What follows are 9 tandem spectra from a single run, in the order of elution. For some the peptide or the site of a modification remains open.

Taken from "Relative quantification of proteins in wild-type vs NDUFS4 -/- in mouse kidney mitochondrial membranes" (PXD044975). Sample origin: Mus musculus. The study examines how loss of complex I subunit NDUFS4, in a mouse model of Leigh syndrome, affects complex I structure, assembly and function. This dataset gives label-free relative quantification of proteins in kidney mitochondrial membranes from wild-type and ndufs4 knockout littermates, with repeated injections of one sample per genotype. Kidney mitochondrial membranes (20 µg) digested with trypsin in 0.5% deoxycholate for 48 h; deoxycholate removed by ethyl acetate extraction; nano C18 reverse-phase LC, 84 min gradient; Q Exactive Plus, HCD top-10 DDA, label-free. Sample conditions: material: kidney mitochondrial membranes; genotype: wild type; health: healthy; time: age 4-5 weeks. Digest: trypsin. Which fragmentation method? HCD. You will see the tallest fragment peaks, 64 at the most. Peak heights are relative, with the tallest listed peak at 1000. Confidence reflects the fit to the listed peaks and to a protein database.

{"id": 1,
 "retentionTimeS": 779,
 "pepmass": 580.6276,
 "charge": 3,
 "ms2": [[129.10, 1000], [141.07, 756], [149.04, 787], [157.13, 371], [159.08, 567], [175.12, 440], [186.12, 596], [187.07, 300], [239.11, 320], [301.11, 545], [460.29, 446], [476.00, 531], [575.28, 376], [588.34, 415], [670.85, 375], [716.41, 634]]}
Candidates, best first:
#1 GENVEKETHQQVVSR, probability 0.99
Termini: one end was not made by the enzyme; Residues the ladder does not order: G1-E2, E5-H9, V12-S14
Marked peaks: y1 +R at 175.12 | y4 +VVS at 460.29 | y5 +Q at 588.34 | y6 +Q at 716.41 | y11^2 at 670.85 | b2 +GE at 187.07 | b3 +N at 301.11 | a2 at 159.08 | internal-TH at 239.11

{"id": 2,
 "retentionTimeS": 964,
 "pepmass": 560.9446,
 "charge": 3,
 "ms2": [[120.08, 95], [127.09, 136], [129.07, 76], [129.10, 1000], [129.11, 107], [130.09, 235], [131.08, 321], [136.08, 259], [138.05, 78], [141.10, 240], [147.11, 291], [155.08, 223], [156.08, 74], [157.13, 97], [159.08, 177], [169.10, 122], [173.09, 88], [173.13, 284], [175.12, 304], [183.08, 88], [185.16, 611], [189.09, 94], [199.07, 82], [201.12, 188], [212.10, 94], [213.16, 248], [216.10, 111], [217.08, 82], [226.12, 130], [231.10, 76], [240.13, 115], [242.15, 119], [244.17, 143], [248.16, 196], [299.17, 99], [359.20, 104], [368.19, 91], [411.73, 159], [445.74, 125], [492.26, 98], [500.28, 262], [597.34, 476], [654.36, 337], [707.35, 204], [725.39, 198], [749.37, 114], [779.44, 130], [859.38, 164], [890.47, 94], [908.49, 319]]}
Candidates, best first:
#1 SAKDEVDGGPAGPPGGAAK, probability 0.90
From protein: Cell cycle control protein 50A (Tmem30a, Q8VEK0); Position in protein: 6-24; Termini: one end was not made by the enzyme; Residues the ladder does not order: S1-A2, K3-G9, P14-A18
Marked peaks: y1 +K at 147.11 | y6 at 500.28 | y7 +P at 597.34 | y7^2 at 299.17 | y8 +G at 654.36 | y9 +A at 725.39 | y10^2 +P at 411.73 | b2 +SA at 159.08 | b9 at 859.38 | y1-18 at 129.10 | y1-17 at 130.09 | y2-17 at 201.12 | a2 at 131.08 | internal-GGP at 212.10 | internal-GPA at 226.12

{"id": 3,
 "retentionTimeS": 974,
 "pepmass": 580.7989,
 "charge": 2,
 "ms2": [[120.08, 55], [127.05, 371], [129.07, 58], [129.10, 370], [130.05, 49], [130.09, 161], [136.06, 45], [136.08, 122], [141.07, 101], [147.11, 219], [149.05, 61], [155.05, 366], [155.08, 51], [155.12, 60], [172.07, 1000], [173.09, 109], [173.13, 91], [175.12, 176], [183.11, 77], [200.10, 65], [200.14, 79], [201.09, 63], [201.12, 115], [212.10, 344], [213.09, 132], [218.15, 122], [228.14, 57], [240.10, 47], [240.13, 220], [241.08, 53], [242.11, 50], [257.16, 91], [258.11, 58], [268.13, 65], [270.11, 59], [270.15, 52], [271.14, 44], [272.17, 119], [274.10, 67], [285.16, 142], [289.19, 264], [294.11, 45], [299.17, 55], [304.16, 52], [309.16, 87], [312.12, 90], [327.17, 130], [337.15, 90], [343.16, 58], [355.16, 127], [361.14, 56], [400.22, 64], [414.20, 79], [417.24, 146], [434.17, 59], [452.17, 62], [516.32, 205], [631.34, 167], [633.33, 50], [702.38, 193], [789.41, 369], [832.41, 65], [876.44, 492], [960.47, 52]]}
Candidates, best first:
#1 GNLSSADVQAAK, probability 0.99
From protein: Cytochrome b-c1 complex subunit 2, mitochondrial (Uqcrc2, Q9DB77); Position in protein: 364-375; Termini: one end was not made by the enzyme; Residues the ladder does not order: G1-N2
Marked peaks: y1 +K at 147.11 | y2 +A at 218.15 | y3 +A at 289.19 | y4 +Q at 417.24 | y5 +V at 516.32 | y6 +D at 631.34 | y7 +A at 702.38 | y8 +S at 789.41 | y9 +S at 876.44 | b2 +GN at 172.07 | b3 +L at 285.16 | y1-18 at 129.10 | y1-17 at 130.09 | y2-18 at 200.14 | y2-17 at 201.12 | y4-17 at 400.22 | b2-17 at 155.05 | b3-17 at 268.13 | b4-17 at 355.16 | a3 at 257.16 | internal-QA at 200.10 | internal-NL at 228.14 | internal-QAA at 271.14 | internal-SAD at 274.10 | internal-VQA at 299.17 | internal-DVQ at 343.16 | internal-SSAD at 361.14 | internal-ADVQ at 414.20

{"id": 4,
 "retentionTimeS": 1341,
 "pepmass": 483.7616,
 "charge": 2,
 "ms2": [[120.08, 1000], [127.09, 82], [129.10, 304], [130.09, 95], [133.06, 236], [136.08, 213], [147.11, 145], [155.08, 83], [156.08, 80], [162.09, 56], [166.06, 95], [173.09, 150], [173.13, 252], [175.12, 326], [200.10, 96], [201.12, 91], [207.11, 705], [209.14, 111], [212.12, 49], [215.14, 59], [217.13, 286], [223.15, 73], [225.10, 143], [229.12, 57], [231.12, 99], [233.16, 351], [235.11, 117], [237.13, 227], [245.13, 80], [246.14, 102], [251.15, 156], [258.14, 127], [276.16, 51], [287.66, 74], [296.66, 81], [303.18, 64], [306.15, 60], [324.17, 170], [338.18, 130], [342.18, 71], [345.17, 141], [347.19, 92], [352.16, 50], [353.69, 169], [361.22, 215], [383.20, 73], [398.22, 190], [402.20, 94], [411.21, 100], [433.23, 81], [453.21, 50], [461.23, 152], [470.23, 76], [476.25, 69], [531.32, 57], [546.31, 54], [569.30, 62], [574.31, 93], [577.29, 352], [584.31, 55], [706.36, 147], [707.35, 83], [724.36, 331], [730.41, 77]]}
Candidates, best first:
#1 FIHVSHLN, probability 0.99
From protein: NADH dehydrogenase [ubiquinone] 1 alpha subcomplex subunit 9, mitochondrial (Ndufa9, Q9DC69); Position in protein: 164-171; Termini: one end was not made by the enzyme; Residues the ladder does not order: F1-I2
Marked peaks: y1 +N at 133.06 | y2 +L at 246.14 | y3 +H at 383.20 | y4 +S at 470.23 | y5 +V at 569.30 | y6 +H at 706.36 | y6^2 at 353.69 | b3 +FIH at 398.22 | b5 +VS at 584.31 | y2-17 at 229.12 | y4-17 at 453.21 | y6-17^2 at 345.17 | a2 at 233.16 | internal-HVS-18 at 306.15 | internal-HVS at 324.17 | internal-SHL at 338.18 | internal-HVSH at 461.23 | immonium F at 120.08

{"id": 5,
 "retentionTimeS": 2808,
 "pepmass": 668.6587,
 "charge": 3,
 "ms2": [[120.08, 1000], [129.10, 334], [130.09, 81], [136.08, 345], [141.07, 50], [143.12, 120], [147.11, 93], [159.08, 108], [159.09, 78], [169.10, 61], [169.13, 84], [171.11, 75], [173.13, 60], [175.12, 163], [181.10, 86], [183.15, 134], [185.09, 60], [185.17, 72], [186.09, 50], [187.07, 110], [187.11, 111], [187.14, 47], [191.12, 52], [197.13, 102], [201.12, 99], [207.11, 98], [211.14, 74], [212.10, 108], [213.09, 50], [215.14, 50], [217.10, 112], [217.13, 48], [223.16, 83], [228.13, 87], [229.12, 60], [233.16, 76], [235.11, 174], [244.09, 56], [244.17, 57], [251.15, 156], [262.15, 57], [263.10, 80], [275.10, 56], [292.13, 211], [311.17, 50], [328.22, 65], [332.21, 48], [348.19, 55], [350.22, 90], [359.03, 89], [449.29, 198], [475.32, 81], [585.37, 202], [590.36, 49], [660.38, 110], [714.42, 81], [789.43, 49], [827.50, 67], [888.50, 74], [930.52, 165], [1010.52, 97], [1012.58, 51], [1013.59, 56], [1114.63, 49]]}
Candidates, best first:
#1 FDGGEEVFLSGEFN[Deamidated]SLKK, probability 0.80
Marked peaks: y1 +K at 147.11 | y4 +SLK at 475.32 | y5 +N[Deamidated] at 590.36 | y9 at 1010.52 | b2 +FD at 263.10 | y1-18 at 129.10 | y1-17 at 130.09 | a2 at 235.11 | a3 at 292.13 | internal-GGE at 244.09 | internal-FLS at 348.19 | immonium F at 120.08

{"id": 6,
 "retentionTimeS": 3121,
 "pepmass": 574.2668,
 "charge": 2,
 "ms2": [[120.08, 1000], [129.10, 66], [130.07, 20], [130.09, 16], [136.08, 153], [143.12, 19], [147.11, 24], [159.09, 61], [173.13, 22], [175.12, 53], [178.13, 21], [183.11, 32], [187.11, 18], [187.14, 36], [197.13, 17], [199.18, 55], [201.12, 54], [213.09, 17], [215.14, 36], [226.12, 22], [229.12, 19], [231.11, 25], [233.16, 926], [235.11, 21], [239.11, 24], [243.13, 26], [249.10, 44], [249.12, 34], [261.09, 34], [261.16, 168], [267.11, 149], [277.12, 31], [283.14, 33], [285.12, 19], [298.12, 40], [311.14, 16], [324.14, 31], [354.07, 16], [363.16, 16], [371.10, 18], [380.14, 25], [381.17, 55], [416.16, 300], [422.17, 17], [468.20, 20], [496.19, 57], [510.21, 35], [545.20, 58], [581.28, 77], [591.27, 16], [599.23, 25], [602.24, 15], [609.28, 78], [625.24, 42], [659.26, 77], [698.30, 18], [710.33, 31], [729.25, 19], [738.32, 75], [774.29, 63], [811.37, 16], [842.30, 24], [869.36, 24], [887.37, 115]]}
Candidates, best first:
#1 FILDGWHEM, probability 0.99
From protein: Hydroxyacyl-coenzyme A dehydrogenase, mitochondrial (Hadh, Q61425); Position in protein: 272-280; Termini: one end was not made by the enzyme; Residues the ladder does not order: F1-I2, H7-M9
Marked peaks: y3 +HEM at 416.16 | y4 +W at 602.24 | y5 +G at 659.26 | y6 +D at 774.29 | y7 +L at 887.37 | b2 +FI at 261.16 | y2-18 at 261.09 | y7-18 at 869.36 | a2 at 233.16 | internal-LD-28 at 201.12 | internal-LD at 229.12 | internal-HE-28 at 239.11 | internal-HE-18 at 249.10 | internal-HE at 267.11 | internal-WH at 324.14 | internal-GWH at 381.17 | internal-DGWH at 496.19 | internal-GWHE at 510.21 | immonium F at 120.08 | immonium W at 159.09

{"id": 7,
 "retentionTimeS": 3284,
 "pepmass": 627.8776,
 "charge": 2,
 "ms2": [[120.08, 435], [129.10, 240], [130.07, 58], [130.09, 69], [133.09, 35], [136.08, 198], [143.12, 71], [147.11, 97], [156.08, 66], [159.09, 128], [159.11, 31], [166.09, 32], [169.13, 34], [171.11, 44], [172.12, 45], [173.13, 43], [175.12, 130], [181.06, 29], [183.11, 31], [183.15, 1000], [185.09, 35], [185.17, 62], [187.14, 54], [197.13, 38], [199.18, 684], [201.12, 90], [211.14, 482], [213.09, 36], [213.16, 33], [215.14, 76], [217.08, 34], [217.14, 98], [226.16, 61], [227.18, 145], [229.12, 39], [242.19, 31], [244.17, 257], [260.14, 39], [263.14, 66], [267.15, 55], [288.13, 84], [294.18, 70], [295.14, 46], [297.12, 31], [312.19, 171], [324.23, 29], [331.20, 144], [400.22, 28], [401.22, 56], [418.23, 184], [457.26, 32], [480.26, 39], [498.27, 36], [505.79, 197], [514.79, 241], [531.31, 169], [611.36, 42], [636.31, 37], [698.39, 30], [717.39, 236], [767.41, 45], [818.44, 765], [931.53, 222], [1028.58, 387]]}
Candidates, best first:
#1 LLPLTWLSSPK, probability 0.99
Termini: one end was not made by the enzyme; Residues the ladder does not order: none
Marked peaks: y1 +K at 147.11 | y2 +P at 244.17 | y3 +S at 331.20 | y4 +S at 418.23 | y5 +L at 531.31 | y6 +W at 717.39 | y7 +T at 818.44 | y8 +L at 931.53 | y9 +P at 1028.58 | y9^2 at 514.79 | b2 +LL at 227.18 | b3 +P at 324.23 | y1-18 at 129.10 | y1-17 at 130.09 | y2-18 at 226.16 | y4-18 at 400.22 | y8-18^2 at 457.26 | y9-18^2 at 505.79 | a2 at 199.18 | internal-LS-28 at 173.13 | internal-LS-18 at 183.11 | internal-LP-28 at 183.15 | internal-SP at 185.09 | internal-LT-28 at 187.14 | internal-LT-18 at 197.13 | internal-LS at 201.12 | internal-LP at 211.14 | internal-LT at 215.14 | internal-TW-28 at 260.14 | internal-TW at 288.13 | internal-PLT-18 at 294.18 | internal-PLT at 312.19 | internal-LTW at 401.22 | internal-PLTW at 498.27 | internal-PLTWL at 611.36 | internal-PLTWLS at 698.39 | immonium W at 159.09

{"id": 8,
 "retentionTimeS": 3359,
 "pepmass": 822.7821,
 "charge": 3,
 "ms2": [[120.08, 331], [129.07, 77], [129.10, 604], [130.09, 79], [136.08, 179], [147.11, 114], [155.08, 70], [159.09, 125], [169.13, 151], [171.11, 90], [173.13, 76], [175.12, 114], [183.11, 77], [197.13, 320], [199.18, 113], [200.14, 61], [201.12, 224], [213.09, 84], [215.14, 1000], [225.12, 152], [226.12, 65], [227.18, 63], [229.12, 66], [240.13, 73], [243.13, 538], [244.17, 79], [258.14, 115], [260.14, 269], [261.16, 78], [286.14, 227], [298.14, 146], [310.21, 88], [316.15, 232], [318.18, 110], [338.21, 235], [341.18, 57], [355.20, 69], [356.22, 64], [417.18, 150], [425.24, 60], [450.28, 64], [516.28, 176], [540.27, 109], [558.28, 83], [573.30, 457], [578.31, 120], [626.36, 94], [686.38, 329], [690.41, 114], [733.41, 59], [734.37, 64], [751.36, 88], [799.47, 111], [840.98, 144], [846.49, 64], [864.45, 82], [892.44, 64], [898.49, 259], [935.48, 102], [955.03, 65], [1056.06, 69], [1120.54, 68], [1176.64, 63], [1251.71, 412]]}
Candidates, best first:
#1 EILSDIN[Deamidated]GIMKPGLNAILGPTGGGK, probability 0.98
From protein: Broad substrate specificity ATP-binding cassette transporter ABCG2 (Abcg2, Q7TMS5); Position in protein: 61-85; Residues the ladder does not order: E1-I2, S4-D5, G8-M10, P12-A16, P20-T21
Marked peaks: y1 +K at 147.11 | y3 +GG at 261.16 | y4 +G at 318.18 | y6 +PT at 516.28 | y7 +G at 573.30 | y8 +L at 686.38 | y9 +I at 799.47 | y14 at 1251.71 | y14^2 at 626.36 | y15^2 +K at 690.41 | y18^2 +GIM at 840.98 | y19^2 +N[Deamidated] at 898.49 | y20^2 +I at 955.03 | y22^2 +SD at 1056.06 | b2 +EI at 243.13 | b3 +L at 356.22 | b5 +SD at 558.28 | y1-18 at 129.10 | y1-17 at 130.09 | b2-18 at 225.12 | b3-18 at 338.21 | b4-18 at 425.24 | b5-18 at 540.27 | a2 at 215.14 | internal-PG at 155.08 | internal-GI at 171.11 | internal-LS-28 at 173.13 | internal-LS-18 at 183.11 | internal-IL-28 at 199.18 | internal-LS at 201.12 | internal-IL at 227.18 | internal-DI at 229.12 | internal-MK at 260.14 | internal-IN[Deamidated]G at 286.14 | internal-LSD-18 at 298.14 | internal-LSD at 316.15 | internal-N[Deamidated]GIM at 417.18

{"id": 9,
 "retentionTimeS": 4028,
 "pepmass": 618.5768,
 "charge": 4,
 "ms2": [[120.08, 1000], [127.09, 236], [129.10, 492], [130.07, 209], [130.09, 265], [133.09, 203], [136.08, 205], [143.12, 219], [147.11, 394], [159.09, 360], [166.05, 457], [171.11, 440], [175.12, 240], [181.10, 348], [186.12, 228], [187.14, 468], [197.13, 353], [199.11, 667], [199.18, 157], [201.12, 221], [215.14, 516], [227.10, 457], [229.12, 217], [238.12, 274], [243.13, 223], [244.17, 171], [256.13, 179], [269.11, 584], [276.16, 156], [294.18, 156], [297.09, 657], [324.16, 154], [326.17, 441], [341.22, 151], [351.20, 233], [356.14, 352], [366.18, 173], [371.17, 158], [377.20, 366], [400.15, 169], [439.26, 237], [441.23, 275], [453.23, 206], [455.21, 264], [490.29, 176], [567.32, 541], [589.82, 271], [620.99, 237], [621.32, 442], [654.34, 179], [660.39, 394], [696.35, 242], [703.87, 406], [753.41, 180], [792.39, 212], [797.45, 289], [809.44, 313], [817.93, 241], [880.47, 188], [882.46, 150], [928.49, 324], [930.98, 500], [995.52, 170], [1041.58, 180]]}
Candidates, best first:
#1 LGPTLEPEEVVEHLMHGILTEK, probability 0.99
From protein: Estradiol 17-beta-dehydrogenase 11 (Hsd17b11, Q9EQ06); Position in protein: 233-254; Termini: one end was not made by the enzyme; Residues the ladder does not order: L1-G2, P3-L5, G17-I18
Marked peaks: y1 +K at 147.11 | y2 +E at 276.16 | y3 +T at 377.20 | y4 +L at 490.29 | y6 +GI at 660.39 | y7 +H at 797.45 | y8 +M at 928.49 | y9 +L at 1041.58 | y10^2 +H at 589.82 | y11^2 +E at 654.34 | y12^2 +V at 703.87 | y13^2 +V at 753.41 | y14^2 +E at 817.93 | y15^2 +E at 882.46 | y16^2 +P at 930.98 | y16^3 at 620.99 | y17^2 +E at 995.52 | b2 +LG at 171.11 | y1-18 at 129.10 | y1-17 at 130.09 | b4-18 at 351.20 | a2 at 143.12 | internal-GPT-18 at 238.12 | internal-GPT at 256.13 | internal-EPE at 356.14 | internal-VEH at 366.18 | internal-PTLE at 441.23 | internal-PEEV at 455.21 | y16^3+i at 621.32